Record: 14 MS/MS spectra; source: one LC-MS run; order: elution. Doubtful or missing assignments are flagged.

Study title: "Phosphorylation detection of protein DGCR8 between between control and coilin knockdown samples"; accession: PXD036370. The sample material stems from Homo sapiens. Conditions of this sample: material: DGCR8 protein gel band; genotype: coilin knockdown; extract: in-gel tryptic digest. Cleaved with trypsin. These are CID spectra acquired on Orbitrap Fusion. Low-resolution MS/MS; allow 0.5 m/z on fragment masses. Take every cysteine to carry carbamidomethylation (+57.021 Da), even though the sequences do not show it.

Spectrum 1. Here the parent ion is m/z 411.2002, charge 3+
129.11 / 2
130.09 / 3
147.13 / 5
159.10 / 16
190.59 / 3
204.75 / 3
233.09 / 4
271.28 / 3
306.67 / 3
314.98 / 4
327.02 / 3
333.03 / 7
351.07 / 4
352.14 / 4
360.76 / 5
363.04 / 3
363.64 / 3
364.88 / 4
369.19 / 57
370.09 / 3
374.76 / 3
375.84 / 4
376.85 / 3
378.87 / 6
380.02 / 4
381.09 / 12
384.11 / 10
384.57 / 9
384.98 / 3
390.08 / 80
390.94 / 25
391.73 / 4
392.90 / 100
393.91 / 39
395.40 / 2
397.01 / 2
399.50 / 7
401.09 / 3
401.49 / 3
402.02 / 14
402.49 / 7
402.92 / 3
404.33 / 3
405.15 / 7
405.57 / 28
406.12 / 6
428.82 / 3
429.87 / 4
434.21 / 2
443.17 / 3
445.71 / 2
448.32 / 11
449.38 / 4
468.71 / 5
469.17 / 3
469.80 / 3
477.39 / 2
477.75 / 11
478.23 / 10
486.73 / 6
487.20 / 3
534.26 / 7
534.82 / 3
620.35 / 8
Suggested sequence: RNHGM[+15.9949]GDTSIK 99%
Chemical formula: C48H82N18O18S
Intensity explained: 46%
Bond coverage: 5 of 10
Fragment matches: y1 (147.13) | b2 (271.28) | y7++ (384.57) | b3-H2O (390.08) | b3-H2O 13C (390.94) | b7++ (392.90) | precursor-H2O+++ (405.57) | y4 (448.32) | y4 13C (449.38) | b9-H2O++ (477.75) | y6 (620.35)

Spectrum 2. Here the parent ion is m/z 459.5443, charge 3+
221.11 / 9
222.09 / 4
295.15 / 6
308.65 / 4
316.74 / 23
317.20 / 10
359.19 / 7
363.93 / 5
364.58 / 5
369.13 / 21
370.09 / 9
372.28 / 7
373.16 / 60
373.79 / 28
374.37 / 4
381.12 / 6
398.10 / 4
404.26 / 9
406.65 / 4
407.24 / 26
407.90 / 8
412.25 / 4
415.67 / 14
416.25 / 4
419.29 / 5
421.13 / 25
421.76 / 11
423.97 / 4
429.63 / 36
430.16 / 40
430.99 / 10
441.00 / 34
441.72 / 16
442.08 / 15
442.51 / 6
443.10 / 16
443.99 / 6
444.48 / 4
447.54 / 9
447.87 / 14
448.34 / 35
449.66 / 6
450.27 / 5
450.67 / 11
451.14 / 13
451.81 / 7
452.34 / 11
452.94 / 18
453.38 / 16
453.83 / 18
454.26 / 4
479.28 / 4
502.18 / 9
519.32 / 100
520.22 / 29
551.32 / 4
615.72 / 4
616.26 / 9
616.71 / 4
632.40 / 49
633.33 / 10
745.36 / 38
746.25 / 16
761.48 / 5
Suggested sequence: KDEENELDQEK 99%
Chemical formula: C55H89N15O26
Intensity explained: 43%
Bond coverage: 6 of 10
Fragment matches: y5++ (316.74) | b3 or b6++ (373.16) | y3 (404.26) | b7++ (430.16) | precursor-H2O+++ (453.83) | b4 (502.18) | y4 (519.32) | y4 13C (520.22) | b9++ (551.32) | y5 (632.40) | y5 13C (633.33) | b6 (745.36) | b6 13C (746.25) | y6 (761.48)

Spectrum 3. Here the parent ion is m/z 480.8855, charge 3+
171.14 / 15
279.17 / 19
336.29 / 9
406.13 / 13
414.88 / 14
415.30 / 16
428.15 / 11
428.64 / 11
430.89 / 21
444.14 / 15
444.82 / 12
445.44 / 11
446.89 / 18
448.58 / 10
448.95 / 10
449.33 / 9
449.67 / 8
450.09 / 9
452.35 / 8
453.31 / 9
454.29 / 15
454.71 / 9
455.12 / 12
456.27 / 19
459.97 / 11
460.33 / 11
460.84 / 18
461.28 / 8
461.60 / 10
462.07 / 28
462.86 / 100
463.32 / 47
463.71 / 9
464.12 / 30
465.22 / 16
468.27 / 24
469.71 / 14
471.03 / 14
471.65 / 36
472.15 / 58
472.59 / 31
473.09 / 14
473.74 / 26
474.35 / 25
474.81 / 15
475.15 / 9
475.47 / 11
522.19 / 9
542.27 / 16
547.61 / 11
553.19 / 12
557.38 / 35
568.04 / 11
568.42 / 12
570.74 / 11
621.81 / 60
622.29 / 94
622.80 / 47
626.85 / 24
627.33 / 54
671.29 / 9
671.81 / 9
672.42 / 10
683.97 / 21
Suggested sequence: no reliable match

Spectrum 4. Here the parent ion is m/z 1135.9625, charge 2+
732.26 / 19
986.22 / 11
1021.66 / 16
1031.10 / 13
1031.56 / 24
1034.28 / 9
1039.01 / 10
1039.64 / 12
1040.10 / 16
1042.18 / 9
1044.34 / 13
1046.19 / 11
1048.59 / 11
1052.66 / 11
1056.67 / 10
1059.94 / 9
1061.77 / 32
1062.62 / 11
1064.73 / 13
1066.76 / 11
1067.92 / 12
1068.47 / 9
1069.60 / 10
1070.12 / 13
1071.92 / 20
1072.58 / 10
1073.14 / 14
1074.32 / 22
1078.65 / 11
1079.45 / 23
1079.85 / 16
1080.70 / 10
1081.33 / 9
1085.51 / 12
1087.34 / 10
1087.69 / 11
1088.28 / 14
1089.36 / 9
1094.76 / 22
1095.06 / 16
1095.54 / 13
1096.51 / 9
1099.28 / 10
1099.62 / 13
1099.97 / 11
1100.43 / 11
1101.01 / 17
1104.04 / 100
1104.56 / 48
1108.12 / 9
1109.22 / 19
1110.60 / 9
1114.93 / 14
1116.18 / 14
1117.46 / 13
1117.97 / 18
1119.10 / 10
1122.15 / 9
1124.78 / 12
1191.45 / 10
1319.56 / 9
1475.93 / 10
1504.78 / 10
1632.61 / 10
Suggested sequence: YGGDSDHPSDGETSVQPM[+15.9949]M[+15.9949]TK 90%
Chemical formula: C91H139N25O39S2
Intensity explained: 6%
Bond coverage: 3 of 20
Fragment matches: b7 (732.26) | b11 (1088.28) | b11 13C (1089.36) | b16 (1632.61)

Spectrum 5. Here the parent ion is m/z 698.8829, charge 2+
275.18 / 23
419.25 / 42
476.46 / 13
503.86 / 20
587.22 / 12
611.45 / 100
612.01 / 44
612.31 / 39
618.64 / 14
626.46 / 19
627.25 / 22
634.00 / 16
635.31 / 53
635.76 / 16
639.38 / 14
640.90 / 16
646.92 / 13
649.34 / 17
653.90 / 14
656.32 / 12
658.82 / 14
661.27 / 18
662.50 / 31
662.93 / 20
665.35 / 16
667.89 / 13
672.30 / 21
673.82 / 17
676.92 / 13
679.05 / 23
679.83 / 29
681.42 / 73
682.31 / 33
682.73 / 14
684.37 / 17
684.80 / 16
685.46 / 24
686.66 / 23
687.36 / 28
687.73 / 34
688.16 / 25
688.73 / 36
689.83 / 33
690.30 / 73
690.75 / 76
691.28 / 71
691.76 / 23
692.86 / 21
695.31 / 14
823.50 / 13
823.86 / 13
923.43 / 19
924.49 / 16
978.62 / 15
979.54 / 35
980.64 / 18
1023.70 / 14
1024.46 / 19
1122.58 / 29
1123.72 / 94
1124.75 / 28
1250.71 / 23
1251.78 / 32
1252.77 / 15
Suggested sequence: RFDFEQVTVKK 95%
Chemical formula: C64H101N17O18
Intensity explained: 20%
Bond coverage: 6 of 10
Fragment matches: y2 (275.18) | b3 (419.25) | y6-NH3 (685.46) | precursor-H2O++ (690.30) | precursor-NH3++ (690.75) | b5 (695.31) | b6 (823.50) | y8 (978.62) | b8 (1023.70) | b9 (1122.58) | b10 (1250.71)

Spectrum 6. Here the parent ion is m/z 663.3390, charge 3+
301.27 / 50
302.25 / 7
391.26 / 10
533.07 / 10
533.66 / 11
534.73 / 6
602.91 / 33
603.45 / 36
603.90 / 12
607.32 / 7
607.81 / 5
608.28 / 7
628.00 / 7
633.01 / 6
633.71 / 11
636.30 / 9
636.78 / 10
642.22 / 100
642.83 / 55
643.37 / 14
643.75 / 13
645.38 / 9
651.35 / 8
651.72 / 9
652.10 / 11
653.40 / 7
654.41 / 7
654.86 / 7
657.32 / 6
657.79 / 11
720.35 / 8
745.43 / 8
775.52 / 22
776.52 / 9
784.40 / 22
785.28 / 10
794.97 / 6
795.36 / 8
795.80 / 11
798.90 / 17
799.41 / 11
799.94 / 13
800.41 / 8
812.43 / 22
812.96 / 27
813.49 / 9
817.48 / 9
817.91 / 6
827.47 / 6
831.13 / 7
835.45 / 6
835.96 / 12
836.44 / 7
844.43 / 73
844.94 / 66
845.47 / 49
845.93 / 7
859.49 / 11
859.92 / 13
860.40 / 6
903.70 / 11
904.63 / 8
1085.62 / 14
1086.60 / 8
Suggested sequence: RNHGM[+15.9949]GDTSIKFEVVPGK 90%
Chemical formula: C85H138N26O27S
Intensity explained: 31%
Bond coverage: 7 of 17
Fragment matches: y3 (301.27) | b3-NH3 (391.26) | y11++ (602.91) | b11++ (607.32) | precursor-H2O+++ (657.79) | b13++ (745.43) | y7 (775.52) | y7 13C (776.52) | b7 (784.40) | b7 13C (785.28) | b14++ (794.97) | b15++ (844.43) | y16++ (859.92) | y8 (903.70) | y8 13C (904.63) | b10 (1085.62) | b10 13C (1086.60)

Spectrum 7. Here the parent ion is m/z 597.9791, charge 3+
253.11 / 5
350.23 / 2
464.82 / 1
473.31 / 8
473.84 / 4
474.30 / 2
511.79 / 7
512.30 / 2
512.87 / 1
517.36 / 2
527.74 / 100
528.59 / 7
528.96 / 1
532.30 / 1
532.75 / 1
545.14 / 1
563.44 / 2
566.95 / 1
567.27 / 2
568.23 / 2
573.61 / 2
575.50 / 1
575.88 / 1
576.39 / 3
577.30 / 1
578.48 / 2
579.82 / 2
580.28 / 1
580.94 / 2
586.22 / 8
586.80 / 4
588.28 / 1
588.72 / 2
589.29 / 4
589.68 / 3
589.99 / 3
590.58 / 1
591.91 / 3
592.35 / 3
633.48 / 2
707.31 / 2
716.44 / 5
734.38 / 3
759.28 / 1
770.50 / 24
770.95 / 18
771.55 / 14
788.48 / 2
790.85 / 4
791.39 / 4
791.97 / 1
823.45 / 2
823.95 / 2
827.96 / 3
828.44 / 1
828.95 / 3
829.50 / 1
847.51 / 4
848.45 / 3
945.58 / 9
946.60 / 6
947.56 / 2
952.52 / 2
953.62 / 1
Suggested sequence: HDPPLSSIPCLHYKK 99%
Chemical formula: C81H126N22O22S
Intensity explained: 17%
Bond coverage: 5 of 14
Fragment matches: b2 (253.11) | b7 (734.38) | y13++ (770.50) | b14++ (823.45) | y14++ (827.96) | b8 (847.51) | y7 (945.58) | y7 13C (946.60)

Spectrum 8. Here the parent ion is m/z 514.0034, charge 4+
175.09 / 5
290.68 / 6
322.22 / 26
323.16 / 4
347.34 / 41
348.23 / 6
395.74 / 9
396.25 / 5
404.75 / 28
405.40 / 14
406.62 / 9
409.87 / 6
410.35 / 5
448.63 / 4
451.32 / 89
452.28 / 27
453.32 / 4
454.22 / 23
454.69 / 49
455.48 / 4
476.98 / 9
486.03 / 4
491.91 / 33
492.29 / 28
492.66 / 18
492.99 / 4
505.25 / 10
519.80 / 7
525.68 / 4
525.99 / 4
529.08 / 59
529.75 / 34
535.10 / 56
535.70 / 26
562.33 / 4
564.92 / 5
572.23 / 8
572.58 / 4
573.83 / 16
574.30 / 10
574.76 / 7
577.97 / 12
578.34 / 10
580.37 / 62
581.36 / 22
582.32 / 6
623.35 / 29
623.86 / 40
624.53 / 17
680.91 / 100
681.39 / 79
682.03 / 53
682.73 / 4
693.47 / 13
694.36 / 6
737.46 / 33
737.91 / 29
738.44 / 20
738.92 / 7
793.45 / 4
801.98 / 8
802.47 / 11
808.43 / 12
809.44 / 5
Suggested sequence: AKVEVCKDESVDLEEFR 99%
Chemical formula: C87H141N23O32S
Intensity explained: 52%
Bond coverage: 7 of 16
Fragment matches: y1 (175.09) | y2 (322.22) | y5++ (347.34) | y6++ (404.75) | b4-H2O (410.35) | y3 (451.32) | y3 13C (452.28) | b12+++ or y7++ (454.69) | b13+++ (492.29) | b14+++ (535.10) | b10++ (573.83) | b15+++ (578.34) | y4 (580.37) | y4 13C (581.36) | b11++ (623.35) | b12++ (680.91) | y5 (693.47) | y5 13C (694.36) | b13++ (737.46) | b14++ (801.98) | y6 (808.43) | y6 13C (809.44)

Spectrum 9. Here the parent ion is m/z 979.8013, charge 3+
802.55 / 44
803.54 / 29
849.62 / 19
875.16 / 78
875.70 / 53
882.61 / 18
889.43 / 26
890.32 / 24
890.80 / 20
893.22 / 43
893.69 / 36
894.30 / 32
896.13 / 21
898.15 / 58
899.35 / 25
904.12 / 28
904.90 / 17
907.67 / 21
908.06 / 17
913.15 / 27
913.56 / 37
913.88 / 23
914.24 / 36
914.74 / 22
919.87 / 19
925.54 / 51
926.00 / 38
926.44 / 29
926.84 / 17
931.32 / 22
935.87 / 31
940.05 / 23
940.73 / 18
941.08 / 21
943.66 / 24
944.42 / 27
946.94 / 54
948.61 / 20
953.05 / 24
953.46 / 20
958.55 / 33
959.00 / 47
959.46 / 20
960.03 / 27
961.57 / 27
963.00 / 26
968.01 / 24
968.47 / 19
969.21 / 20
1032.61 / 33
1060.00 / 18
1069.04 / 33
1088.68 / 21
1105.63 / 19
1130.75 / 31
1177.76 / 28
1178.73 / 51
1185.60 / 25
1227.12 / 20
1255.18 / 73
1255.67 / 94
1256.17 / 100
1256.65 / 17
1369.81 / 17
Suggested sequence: SLDIGNQM[+15.9949]NVSEEM[+15.9949]KVTNIGNQQIDK 60%
Fragment matches: y7 (802.55) | y7 13C (803.54) | y23+++ (875.16) | b8 (875.70) | y24+++ (913.56) | y16++ (925.54) | b10 (1088.68) | y19++ (1105.63) | y10 (1130.75) | y22++ (1255.18)

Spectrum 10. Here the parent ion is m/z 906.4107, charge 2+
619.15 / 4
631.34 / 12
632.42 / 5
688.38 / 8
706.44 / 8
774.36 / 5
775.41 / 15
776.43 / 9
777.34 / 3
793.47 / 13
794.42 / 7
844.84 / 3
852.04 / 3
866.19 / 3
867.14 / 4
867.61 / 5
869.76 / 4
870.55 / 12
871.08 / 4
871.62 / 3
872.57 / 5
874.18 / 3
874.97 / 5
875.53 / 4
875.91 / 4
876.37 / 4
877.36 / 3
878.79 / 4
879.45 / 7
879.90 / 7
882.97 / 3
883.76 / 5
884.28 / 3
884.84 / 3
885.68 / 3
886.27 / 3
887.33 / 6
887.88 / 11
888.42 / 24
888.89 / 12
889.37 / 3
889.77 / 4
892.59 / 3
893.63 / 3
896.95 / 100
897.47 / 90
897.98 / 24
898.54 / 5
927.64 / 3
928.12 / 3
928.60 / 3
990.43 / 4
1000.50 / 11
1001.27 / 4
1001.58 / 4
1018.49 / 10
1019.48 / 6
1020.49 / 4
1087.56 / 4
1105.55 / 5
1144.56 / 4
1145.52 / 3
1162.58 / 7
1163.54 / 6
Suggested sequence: GTNSSDSEELSAGESITK 50%
Fragment matches: b7-H2O (631.34) | b7-H2O 13C (632.42) | y8-NH3 (775.41) | y8-NH3 13C (776.43) | y9-NH3 (888.42) | precursor-H2O++ (896.95)

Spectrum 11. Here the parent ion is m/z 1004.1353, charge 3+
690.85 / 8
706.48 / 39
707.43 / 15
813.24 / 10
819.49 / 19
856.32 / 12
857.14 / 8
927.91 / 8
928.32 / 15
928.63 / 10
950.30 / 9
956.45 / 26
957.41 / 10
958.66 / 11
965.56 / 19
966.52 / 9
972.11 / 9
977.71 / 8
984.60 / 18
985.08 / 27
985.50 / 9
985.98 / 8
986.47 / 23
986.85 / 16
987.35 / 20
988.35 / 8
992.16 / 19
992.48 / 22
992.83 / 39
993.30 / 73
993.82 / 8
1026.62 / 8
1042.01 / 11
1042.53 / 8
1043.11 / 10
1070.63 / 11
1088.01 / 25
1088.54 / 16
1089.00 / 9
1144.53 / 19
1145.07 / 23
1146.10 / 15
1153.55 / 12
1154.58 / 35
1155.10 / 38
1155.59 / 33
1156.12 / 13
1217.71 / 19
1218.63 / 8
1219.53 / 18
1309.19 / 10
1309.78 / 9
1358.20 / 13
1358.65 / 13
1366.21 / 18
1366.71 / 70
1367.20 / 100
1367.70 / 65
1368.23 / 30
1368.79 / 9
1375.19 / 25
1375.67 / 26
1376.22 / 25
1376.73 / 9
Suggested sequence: QTSEEKPKDSEELEYFNHISIEDSR 90%
Chemical formula: C128H196N34O50
Intensity explained: 19%
Bond coverage: 10 of 24
Fragment matches: y6 (706.48) | y6 13C (707.43) | y7 (819.49) | y23+++ (927.91) | b8 (928.63) | y8 (956.45) | y8 13C (957.41) | y16++ (984.60) | y17++ (1042.01) | y9 (1070.63) | y19++ (1154.58) | y10 (1217.71) | b23++ (1375.19)

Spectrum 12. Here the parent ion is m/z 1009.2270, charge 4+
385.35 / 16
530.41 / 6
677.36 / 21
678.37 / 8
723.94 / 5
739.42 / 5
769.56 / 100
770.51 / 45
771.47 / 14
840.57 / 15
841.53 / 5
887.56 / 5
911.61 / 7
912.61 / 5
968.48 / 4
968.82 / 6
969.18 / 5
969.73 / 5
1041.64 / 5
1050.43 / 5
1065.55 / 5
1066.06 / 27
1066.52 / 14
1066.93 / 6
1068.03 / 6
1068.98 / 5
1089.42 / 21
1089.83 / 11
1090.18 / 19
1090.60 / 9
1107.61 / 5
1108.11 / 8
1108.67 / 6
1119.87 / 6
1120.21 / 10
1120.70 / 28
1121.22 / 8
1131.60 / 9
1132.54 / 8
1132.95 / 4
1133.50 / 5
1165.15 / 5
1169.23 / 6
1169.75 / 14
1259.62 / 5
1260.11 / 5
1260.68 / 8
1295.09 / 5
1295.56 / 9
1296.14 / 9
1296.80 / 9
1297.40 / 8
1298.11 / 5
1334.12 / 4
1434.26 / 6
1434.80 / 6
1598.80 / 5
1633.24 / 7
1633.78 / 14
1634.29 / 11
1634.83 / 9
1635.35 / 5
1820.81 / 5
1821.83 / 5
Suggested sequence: SAELEFPLDEPDSM[+15.9949]GADPGPPDEKDPLGAEAAPGALGQVK 90%
Chemical formula: C174H269N43O65S
Intensity explained: 43%
Bond coverage: 9 of 39
Fragment matches: y8++ (385.35) | b5 (530.41) | b6 (677.36) | b6 13C (678.37) | y8 (769.56) | y8 13C (770.51) | y9 (840.57) | y9 13C (841.53) | b8 (887.56) | y10 (911.61) | y10 13C (912.61) | y23++ (1107.61) | y34+++ (1120.21) | b10 (1131.60) | b10 13C (1132.54) | y24++ (1165.15) | b32++ (1633.24) | b17 (1820.81) | b17 13C (1821.83)

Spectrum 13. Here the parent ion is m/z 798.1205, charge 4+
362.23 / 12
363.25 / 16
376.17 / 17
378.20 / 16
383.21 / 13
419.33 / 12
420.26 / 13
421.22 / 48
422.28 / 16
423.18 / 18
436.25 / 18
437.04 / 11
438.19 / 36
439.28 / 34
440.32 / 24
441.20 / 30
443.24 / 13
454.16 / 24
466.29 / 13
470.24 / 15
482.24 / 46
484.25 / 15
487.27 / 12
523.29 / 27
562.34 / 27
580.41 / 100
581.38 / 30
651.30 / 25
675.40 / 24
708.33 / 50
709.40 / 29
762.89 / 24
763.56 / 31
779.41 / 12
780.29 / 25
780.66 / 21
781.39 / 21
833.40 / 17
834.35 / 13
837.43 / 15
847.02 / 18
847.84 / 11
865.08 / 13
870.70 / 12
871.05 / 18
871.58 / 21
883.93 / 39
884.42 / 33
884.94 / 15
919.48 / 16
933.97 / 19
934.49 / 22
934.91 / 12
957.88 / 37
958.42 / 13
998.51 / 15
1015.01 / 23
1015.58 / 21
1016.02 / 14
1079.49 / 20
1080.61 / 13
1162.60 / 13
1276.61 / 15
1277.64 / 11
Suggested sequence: VEYAVLDELEDFTDNLELDEEGAGGFTAK 99%
Chemical formula: C140H209N31O54
Intensity explained: 40%
Bond coverage: 16 of 28
Fragment matches: y9++ (419.33) | y4 (466.29) | y5 (523.29) | b5 (562.34) | y6 (580.41) | y6 13C (581.38) | y7 (651.30) | b6 (675.40) | y8 (708.33) | y8 13C (709.40) | y16++ (833.40) | y9 (837.43) | y17++ (883.93) | b8 (919.48) | b16++ (933.97) | y18++ (957.88) | b17++ (998.51) | y19++ (1015.01) | y20++ (1079.49) | b11 (1276.61) | b11 13C (1277.64)

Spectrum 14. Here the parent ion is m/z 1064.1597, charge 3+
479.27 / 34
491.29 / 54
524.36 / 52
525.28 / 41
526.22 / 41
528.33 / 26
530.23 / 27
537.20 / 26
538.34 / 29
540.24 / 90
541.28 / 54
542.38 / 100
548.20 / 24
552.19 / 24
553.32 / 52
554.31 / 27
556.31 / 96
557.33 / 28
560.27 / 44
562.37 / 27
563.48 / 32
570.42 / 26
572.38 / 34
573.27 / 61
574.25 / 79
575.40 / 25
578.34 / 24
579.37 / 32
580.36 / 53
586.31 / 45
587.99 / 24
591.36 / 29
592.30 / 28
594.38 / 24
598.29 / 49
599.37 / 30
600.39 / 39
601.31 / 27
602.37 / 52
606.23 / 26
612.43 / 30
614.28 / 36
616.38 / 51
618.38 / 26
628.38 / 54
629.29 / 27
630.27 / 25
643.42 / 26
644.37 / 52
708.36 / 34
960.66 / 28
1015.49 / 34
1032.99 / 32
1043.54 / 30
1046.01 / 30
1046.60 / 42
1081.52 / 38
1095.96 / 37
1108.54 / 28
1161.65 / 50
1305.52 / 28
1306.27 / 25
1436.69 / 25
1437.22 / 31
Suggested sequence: unknown